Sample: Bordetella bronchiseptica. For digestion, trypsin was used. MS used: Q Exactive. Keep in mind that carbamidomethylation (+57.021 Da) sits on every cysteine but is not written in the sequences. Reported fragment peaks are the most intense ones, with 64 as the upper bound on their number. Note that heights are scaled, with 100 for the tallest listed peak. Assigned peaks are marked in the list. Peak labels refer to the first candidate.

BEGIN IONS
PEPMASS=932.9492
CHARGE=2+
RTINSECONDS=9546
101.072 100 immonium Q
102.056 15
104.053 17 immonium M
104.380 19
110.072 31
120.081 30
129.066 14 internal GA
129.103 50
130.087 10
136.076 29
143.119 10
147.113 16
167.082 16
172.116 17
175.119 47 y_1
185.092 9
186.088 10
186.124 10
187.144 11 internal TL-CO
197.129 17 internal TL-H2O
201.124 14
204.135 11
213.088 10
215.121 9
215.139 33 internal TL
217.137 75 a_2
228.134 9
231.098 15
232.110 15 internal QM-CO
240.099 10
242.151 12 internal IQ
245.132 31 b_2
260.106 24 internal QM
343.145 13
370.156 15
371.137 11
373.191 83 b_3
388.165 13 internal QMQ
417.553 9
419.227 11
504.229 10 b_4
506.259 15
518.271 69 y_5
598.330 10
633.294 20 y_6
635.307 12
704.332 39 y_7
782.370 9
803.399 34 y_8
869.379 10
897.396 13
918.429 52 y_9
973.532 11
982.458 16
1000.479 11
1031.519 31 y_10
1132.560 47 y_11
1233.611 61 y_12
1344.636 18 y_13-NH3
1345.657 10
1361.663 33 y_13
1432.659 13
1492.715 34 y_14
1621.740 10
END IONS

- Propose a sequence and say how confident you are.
  MIQMQTTLDVADNTGAR (0.99)

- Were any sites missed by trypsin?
  No, none.

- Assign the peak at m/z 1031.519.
  m/z 1031.519 is due to y_10, that is, the last 10 residues (LDVADNTGAR), charge 1+.